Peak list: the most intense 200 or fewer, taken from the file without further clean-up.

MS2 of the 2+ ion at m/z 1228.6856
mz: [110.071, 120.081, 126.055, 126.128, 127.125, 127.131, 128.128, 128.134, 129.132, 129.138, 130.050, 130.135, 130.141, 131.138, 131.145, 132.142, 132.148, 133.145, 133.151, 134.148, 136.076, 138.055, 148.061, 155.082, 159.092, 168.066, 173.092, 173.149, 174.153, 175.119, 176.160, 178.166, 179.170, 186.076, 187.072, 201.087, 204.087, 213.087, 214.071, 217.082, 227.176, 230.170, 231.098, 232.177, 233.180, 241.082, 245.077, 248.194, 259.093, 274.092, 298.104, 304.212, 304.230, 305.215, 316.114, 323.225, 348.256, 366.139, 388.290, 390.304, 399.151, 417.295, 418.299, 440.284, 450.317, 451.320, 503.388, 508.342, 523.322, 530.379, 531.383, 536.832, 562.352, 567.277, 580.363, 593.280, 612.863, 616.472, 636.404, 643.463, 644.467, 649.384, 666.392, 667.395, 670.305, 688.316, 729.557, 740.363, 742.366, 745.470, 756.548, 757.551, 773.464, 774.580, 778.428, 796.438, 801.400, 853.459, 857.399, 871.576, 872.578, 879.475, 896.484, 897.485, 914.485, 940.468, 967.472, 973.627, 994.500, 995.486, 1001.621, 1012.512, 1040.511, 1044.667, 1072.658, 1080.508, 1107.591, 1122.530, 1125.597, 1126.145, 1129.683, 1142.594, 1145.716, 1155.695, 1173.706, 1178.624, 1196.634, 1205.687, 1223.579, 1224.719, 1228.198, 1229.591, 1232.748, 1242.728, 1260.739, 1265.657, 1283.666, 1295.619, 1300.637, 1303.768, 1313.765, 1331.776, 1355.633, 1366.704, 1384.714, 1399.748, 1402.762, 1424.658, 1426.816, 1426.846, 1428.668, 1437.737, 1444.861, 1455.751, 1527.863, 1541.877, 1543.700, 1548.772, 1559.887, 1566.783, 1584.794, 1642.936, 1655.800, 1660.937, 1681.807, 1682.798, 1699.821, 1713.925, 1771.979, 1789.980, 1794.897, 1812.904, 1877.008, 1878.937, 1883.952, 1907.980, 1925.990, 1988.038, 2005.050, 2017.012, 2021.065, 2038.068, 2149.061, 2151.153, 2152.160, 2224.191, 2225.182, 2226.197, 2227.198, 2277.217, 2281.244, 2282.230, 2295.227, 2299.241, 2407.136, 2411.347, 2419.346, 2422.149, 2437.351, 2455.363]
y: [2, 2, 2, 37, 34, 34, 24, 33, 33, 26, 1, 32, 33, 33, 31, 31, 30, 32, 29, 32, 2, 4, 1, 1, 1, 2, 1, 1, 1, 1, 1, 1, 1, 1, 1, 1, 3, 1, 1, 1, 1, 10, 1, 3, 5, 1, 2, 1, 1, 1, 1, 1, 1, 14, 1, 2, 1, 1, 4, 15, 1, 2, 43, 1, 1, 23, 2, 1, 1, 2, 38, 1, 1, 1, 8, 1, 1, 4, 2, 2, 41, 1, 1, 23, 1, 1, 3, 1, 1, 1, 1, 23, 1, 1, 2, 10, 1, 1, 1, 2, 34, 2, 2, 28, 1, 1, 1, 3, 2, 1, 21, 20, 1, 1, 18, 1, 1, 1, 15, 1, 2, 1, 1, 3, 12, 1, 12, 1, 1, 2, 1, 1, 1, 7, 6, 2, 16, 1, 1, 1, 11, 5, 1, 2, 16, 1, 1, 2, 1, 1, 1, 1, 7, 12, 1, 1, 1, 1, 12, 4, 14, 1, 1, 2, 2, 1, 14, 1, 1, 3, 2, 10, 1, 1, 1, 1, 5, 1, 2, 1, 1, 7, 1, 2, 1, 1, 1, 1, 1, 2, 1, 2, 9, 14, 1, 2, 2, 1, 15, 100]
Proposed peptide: (tmtpro)-ILLLDEATSALDTESEK(tmtpro) (0.99)
Elemental formula: C95[13C]14H184N20[15N]4O38 | Calculated monoisotopic mass: 2455.3554 Da | Matched intensity: 80% | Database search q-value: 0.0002 | Measured neutral mass: 2455.357 Da | Order taken from the database: none
Ions assigned: {"451.320": "y1", "580.363": "y2", "667.395": "y3", "796.438": "y4", "897.485": "y5", "1012.512": "y6", "1125.597": "y7", "1196.634": "y8", "1283.666": "y9", "1384.714": "y10", "1455.751": "y11", "1584.794": "y12", "1699.821": "y13", "1812.904": "y14", "1925.990": "y15", "418.299": "b1", "531.383": "b2", "644.467": "b3", "757.551": "b4", "872.578": "b5", "1001.621": "b6", "1072.658": "b7", "1173.706": "b8", "1260.739": "b9", "1331.776": "b10", "1444.861": "b11", "1559.887": "b12", "1660.937": "b13", "1789.980": "b14", "1877.008": "b15", "562.352": "y2-H2O", "649.384": "y3-H2O", "778.428": "y4-H2O", "879.475": "y5-H2O", "994.500": "y6-H2O", "995.486": "y6-NH3", "1107.591": "y7-H2O", "1178.624": "y8-H2O", "1265.657": "y9-H2O", "1366.704": "y10-H2O", "1437.737": "y11-H2O", "1566.783": "y12-H2O", "1681.807": "y13-H2O", "1794.897": "y14-H2O", "1907.980": "y15-H2O", "2021.065": "y16-H2O", "1155.695": "b8-H2O", "1242.728": "b9-H2O", "1313.765": "b10-H2O", "1426.846": "b11-H2O", "1541.877": "b12-H2O", "1642.936": "b13-H2O", "1771.979": "b14-H2O", "1988.038": "b16-H2O", "390.304": "a1", "503.388": "a2", "616.472": "a3", "729.557": "a4", "973.627": "a6", "1044.667": "a7", "1145.716": "a8", "1232.748": "a9", "155.082": "internal AT-H2O", "173.092": "internal AT", "201.087": "internal EA", "213.087": "internal TE-H2O", "217.082": "internal DT", "227.176": "internal LL", "231.098": "internal TE", "245.077": "internal DE", "298.104": "internal DEA-H2O", "316.114": "internal DEA", "305.215": "whole tag", "126.128": "tag reporter", "127.125": "tag reporter", "127.131": "tag reporter", "128.128": "tag reporter", "128.134": "tag reporter", "129.132": "tag reporter", "129.138": "tag reporter", "130.135": "tag reporter", "130.141": "tag reporter", "131.138": "tag reporter", "131.145": "tag reporter", "132.142": "tag reporter", "132.148": "tag reporter", "133.145": "tag reporter", "133.151": "tag reporter", "134.148": "tag reporter", "1682.798": "y13-H2O+i"}

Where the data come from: This one is from Rattus norvegicus. Sample details: material: hippocampus; time: young adult (8 weeks old at start); tmt mix: ethanol gavage and water gavage rats; fraction: 1. Digestion was done with trypsin. Instrument: Q Exactive HF.